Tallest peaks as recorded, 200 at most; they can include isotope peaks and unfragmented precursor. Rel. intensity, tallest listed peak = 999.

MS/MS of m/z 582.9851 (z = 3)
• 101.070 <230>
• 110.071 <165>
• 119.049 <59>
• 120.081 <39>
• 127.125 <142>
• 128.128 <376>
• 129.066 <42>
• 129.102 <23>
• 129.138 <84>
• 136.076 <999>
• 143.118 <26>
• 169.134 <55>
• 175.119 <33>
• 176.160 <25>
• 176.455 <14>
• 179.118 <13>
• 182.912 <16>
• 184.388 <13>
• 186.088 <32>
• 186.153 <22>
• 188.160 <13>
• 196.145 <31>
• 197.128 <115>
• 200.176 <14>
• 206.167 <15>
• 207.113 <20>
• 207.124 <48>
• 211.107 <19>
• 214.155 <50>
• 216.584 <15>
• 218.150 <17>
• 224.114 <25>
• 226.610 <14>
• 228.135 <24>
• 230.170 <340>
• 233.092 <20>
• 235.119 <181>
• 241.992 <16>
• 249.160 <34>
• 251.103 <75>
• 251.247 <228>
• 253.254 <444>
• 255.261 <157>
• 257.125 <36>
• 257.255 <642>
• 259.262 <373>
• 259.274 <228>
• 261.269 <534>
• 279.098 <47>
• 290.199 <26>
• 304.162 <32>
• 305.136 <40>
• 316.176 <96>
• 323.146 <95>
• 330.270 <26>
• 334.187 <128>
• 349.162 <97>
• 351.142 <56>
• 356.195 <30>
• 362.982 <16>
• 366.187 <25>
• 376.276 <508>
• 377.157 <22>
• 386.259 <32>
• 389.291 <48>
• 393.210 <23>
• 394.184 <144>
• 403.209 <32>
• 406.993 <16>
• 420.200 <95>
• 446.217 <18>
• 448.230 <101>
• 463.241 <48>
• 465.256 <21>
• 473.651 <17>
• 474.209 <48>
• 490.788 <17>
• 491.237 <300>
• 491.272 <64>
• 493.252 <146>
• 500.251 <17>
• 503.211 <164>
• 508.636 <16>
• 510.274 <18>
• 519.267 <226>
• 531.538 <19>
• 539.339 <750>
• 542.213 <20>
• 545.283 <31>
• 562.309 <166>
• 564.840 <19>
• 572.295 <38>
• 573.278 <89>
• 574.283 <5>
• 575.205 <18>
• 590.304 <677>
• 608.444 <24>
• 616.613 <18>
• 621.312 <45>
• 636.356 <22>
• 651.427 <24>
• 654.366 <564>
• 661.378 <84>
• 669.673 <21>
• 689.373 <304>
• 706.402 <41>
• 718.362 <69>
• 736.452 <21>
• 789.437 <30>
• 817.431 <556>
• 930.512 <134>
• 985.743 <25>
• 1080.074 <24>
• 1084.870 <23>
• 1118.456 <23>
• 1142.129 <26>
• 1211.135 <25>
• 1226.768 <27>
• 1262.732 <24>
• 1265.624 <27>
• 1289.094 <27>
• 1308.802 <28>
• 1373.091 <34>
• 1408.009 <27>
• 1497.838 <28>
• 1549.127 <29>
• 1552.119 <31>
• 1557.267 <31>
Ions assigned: Y immonium = 136.076, y2 = 539.339, b6 = 590.304, y3 = 654.366, b8 = 817.431, y1 = 376.276, tag reporter = 128.128, tag ion = 230.170, b7 = 689.373, PHNAA internal = 491.237, Q immonium = 101.070, b5 = 519.267, PH internal = 235.119, a6 = 562.309, H immonium = 110.071, HNAA internal = 394.184, tag reporter = 127.125, b9 = 930.512, b3 = 334.187, b2 = 197.128, b4 = 448.230, PHN internal = 349.162, b3-H2O = 316.176, PHNA internal = 420.200, HNA internal = 323.146, b6-NH3 = 573.278, a7 = 661.378, tag reporter = 129.138, YD-CO internal = 251.103, a5 = 491.272, a2 = 169.134, PH-CO internal = 207.124, YD internal = 279.098, b6-H2O = 572.295, NAA internal = 257.125, NA internal = 186.088, a8 = 789.437, NAAV internal = 356.195, VQ internal = 228.135, y3-H2O = 636.356, b2-H2O = 179.118, b6-NH3 M+1 = 574.283
Proposed sequence: VPHNAAVQIYDYK[TMT6plex] [very strong, 99%]
Modifications: a TMT 6/10/11-plex tag on K13 | Theoretical neutral mass: 1745.9304 Da | Explained intensity: 62% | Order not shown by the fragments: V1-P2

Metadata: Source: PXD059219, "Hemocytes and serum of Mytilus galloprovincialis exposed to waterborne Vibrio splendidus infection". Species sampled: Mytilus galloprovincialis. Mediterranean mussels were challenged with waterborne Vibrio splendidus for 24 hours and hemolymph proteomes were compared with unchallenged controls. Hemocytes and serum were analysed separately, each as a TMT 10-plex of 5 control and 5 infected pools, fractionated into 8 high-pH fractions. Sample details: run type: fraction series; material: hemocytes; tmt mix: 5 control and 5 Vibrio splendidus infected pools; fraction: high pH fraction 4. Peptides were produced with trypsin as the protease. Measured on LTQ Orbitrap Elite.